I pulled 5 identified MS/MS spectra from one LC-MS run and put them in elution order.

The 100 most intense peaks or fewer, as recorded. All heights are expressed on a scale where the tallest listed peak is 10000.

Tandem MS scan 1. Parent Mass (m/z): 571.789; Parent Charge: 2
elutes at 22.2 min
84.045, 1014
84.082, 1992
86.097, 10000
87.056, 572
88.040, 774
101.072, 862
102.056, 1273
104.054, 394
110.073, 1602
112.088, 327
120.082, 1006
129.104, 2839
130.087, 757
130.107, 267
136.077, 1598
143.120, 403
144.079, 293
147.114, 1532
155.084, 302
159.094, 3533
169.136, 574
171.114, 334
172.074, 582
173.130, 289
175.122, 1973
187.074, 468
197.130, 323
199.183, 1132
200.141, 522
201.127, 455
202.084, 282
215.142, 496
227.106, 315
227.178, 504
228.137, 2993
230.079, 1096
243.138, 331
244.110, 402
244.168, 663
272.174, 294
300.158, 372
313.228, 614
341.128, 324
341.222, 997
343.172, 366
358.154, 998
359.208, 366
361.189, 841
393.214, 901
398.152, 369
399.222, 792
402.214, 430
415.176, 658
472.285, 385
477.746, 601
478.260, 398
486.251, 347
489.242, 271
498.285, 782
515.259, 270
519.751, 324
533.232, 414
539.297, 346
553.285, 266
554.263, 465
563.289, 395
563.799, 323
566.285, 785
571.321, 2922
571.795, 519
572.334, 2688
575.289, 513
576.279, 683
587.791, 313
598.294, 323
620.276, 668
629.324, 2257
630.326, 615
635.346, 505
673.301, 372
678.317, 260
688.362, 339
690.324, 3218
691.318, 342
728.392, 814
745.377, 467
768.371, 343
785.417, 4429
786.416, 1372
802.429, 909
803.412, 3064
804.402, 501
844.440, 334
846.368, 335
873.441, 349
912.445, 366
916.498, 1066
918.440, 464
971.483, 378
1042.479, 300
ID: NGWGVMVSHR
Confidence: confident, 99%
PTMs: none | Calculated monoisotopic mass: 1141.5451 Da | Bonds covered: 6 of 9
Identified fragments: 87.056 a1, 104.054 Imm-M, 110.073 Imm-H, 112.088 Imm-R-NH3, 144.079 a2, 159.094 Imm-W, 172.074 b2, 175.122 y1, 341.128 b3-NH3, 358.154 b3, 393.214 y7++, 398.152 b4-NH3, 415.176 b4, 477.746 y8-NH3++, 486.251 y8++, 498.285 y4, 629.324 y5, 630.326 y5 isotope, 728.392 y6, 785.417 y7, 786.416 y7 isotope, 971.483 y8

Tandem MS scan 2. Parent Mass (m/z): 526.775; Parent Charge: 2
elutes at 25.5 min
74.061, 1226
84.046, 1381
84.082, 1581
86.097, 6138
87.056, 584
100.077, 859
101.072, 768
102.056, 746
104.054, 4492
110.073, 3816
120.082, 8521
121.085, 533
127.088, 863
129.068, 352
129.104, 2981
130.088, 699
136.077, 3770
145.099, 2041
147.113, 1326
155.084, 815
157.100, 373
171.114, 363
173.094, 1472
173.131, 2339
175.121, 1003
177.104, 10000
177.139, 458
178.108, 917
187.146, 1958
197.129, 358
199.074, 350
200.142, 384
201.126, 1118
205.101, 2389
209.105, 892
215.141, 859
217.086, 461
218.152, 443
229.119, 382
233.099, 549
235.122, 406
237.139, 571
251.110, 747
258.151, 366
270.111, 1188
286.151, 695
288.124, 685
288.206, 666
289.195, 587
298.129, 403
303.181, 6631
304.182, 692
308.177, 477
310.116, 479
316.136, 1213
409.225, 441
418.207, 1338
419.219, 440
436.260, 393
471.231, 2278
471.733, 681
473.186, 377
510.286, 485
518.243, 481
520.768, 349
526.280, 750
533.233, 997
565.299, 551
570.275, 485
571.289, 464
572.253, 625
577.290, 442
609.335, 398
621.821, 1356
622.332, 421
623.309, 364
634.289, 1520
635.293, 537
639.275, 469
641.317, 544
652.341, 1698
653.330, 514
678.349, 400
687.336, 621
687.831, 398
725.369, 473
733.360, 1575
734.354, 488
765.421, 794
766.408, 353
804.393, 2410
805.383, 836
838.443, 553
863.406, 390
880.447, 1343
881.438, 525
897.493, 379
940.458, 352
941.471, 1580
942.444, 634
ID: ATDLSEFAAK
Confidence: fairly confident, 95%
PTMs: none | Calculated monoisotopic mass: 1051.5186 Da | Bonds covered: 8 of 9 | Organism: Homo sapiens
Identified fragments: 74.061 Imm-T, 84.046 Imm-E-H2O, 84.082 Imm-K-NH3, 86.097 Imm-L/I, 102.056 Imm-E, 120.082 Imm-F, 121.085 Imm-F isotope, 129.104 y1-H2O, 130.088 y1-NH3, 145.099 a2, 147.113 y1, 155.084 b2-H2O, 173.094 b2, 200.142 y2-H2O, 201.126 y2-NH3, 218.152 y2, 270.111 b3-H2O, 288.124 b3, 289.195 y3, 436.260 y4, 565.299 y5, 652.341 y6, 765.421 y7, 880.447 y8

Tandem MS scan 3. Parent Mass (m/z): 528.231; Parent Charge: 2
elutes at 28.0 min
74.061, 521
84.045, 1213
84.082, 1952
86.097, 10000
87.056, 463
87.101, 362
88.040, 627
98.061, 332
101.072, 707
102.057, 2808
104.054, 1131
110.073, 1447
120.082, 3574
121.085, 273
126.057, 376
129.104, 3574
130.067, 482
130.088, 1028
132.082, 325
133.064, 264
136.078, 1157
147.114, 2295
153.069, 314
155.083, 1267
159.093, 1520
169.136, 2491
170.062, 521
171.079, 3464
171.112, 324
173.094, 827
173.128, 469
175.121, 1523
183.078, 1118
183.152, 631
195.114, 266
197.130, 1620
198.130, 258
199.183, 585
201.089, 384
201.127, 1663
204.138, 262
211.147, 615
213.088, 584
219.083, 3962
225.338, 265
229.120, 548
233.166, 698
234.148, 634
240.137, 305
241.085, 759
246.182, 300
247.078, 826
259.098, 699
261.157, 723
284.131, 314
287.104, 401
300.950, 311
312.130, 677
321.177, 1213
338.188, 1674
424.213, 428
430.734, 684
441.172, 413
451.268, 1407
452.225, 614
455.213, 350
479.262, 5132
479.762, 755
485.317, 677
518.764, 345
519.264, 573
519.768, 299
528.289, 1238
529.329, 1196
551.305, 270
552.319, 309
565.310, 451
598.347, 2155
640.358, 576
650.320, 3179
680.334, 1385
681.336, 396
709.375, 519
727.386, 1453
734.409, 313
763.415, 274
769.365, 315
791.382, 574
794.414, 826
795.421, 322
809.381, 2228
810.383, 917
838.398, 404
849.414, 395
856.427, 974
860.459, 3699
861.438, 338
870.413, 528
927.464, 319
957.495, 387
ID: DMEDLMSSK
Confidence: confident, 98%
PTMs: none | Calculated monoisotopic mass: 1054.4311 Da | Bonds covered: 7 of 8 | Organism: Homo sapiens
Identified fragments: 84.045 Imm-E-H2O, 84.082 Imm-K-NH3, 86.097 Imm-L/I, 87.101 Imm-L/I isotope, 88.040 a1, 102.057 Imm-E, 104.054 Imm-M, 129.104 y1-H2O, 130.088 y1-NH3, 147.114 y1, 219.083 a2, 234.148 y2, 247.078 b2, 321.177 y3, 452.225 y4, 565.310 y5, 680.334 y6, 681.336 y6 isotope, 791.382 y7-H2O, 809.381 y7, 810.383 y7 isotope

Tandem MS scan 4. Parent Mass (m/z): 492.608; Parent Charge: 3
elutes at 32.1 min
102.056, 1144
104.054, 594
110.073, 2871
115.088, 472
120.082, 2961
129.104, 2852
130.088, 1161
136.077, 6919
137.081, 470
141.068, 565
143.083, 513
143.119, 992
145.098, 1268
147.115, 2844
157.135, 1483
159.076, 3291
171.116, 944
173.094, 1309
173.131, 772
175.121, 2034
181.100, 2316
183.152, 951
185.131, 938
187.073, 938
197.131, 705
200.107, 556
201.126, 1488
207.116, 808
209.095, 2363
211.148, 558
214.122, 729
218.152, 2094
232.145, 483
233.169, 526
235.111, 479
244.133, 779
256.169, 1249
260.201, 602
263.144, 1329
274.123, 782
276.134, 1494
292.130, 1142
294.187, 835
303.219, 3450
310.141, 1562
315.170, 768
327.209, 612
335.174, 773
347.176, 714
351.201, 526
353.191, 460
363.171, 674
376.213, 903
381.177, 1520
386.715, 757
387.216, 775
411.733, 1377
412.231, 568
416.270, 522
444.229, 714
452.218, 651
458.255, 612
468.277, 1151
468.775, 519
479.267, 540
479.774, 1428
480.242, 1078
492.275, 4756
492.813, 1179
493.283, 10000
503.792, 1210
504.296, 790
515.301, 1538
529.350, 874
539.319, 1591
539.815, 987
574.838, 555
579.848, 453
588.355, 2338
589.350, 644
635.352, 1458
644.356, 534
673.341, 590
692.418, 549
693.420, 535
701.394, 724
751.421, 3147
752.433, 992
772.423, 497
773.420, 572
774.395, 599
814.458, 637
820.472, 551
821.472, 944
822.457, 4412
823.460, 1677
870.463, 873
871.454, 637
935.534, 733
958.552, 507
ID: EPTAAAIAYGLDKR
Confidence: confident, 99%
PTMs: none | Calculated monoisotopic mass: 1474.7780 Da | Bonds covered: 9 of 13 | Organism: Homo sapiens
Identified fragments: 102.056 a1, 136.077 Imm-Y, 137.081 Imm-Y isotope, 175.121 y1, 209.095 b2-H2O, 214.122 internal AAA, 244.133 internal TAA, 256.169 internal AAI, 292.130 internal AYG, 303.219 y2, 310.141 b3-H2O, 315.170 internal TAAA, 327.209 internal AAAI, 376.213 y6++, 381.177 b4-H2O, 411.733 y7++, 412.231 y7++ isotope, 452.218 b5-H2O, 468.277 y8++, 468.775 y8++ isotope, 503.792 y9++, 504.296 y9++ isotope, 539.319 y10++, 574.838 y11++, 588.355 y5, 751.421 y6, 822.457 y7, 823.460 y7 isotope, 935.534 y8

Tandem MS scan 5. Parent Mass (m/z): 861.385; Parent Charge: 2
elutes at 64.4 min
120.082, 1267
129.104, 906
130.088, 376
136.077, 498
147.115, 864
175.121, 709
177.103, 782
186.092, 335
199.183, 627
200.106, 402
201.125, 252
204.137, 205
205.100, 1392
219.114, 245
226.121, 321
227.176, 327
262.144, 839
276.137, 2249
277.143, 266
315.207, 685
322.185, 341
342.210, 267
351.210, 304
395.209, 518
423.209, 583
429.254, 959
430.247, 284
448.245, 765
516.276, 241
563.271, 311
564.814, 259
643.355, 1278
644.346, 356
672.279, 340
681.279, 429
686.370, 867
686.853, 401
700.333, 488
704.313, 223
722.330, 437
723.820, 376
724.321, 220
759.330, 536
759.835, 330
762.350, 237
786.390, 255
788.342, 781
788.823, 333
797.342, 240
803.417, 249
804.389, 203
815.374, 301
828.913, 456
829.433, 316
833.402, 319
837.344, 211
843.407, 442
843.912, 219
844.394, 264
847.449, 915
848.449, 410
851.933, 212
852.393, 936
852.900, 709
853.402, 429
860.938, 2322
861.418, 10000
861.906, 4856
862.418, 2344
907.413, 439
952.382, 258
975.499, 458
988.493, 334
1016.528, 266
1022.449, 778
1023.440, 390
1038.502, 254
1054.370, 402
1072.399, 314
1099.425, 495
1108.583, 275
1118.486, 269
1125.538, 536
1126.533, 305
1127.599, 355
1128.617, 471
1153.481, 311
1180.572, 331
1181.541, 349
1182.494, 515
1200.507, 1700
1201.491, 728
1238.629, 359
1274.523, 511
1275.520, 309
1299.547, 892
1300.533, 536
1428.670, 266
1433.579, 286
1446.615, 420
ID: GFAFVTFDDHDSVDK + a sodium ion in place of a proton (+21.982 Da) (site open)
Confidence: fairly confident, 90%
Identified fragments: 120.082 Imm-F, 129.104 y1-H2O, 130.088 y1-NH3, 147.115 y1, 177.103 a2, 205.100 b2, 262.144 y2, 276.137 b3, 277.143 b3 isotope, 395.209 a4, 423.209 b4, 448.245 y4, 563.271 y5, 672.279 b12-H2O++, 681.279 b12++, 700.333 y6, 723.820 y12++, 724.321 y12++ isotope, 759.330 y13++, 759.835 y13++ isotope, 788.342 b14++, 837.344 y7, 852.393 p-H2O++, 852.900 p-H2O++ isotope, 853.402 p-H2O++ 2nd isotope, 952.382 y8, 1022.449 b9, 1099.425 y9, 1182.494 y10-H2O, 1200.507 y10, 1274.523 b11, 1275.520 b11 isotope, 1299.547 y11, 1446.615 y12

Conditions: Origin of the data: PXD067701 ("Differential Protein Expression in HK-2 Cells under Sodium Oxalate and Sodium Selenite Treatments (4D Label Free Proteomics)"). The origin of the sample is Homo sapiens. Proteolysis: trypsin. For these measurements the instrument was Q Exactive and fragmentation was done by HCD.